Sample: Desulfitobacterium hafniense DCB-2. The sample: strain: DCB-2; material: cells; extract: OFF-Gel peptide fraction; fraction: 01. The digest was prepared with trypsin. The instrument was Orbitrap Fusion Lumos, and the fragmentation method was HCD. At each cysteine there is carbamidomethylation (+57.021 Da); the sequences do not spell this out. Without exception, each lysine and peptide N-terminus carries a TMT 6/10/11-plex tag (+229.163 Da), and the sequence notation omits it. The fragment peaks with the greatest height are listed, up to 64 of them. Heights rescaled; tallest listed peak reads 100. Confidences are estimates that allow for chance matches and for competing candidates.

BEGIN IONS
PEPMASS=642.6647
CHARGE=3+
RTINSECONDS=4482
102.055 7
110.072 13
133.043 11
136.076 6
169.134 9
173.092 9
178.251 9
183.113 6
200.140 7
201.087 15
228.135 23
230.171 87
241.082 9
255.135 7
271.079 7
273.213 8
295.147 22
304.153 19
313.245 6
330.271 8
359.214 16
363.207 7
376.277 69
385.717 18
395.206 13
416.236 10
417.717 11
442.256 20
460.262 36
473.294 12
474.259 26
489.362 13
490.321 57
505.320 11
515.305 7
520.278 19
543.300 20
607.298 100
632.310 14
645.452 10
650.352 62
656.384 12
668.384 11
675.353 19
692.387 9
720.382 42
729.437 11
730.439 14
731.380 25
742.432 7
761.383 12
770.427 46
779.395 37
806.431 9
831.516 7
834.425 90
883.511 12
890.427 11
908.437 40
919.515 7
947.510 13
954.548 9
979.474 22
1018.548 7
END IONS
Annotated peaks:
376.277,y1 +K
490.321,y2 +N
650.352,y3 +C
779.395,y4 +E
908.437,y5 +E
979.474,y6 +A
359.214,b1 +E
460.262,b2 +T
607.298,b3 +M(ox)
720.382,b4 +L
834.425,b5 +N
947.510,b6 +L
1018.548,b7 +A
473.294,y2-17
761.383,y4-18
890.427,y5-18
442.256,b2-18
543.300,b3-64
656.384,b4-64
770.427,b5-64
883.511,b6-64
954.548,b7-64
692.387,a4
806.431,a5
919.515,a6
173.092,int. AE-28
200.140,int. LN-28
201.087,int. AE
228.135,int. LN
102.055,imm(E)
133.043,imm(C(cam))
230.171,cleaved tag
ID: ETM(ox)LNLAEECNK, probability 99%
Modifications: oxidation on M3 | Chemical formula: C74[13C]8H138N18[15N]2O28S2 | Intensity explained: 71% | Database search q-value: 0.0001 | Taxon: Desulfitobacterium hafniense | Order not fixed by the main ion series: none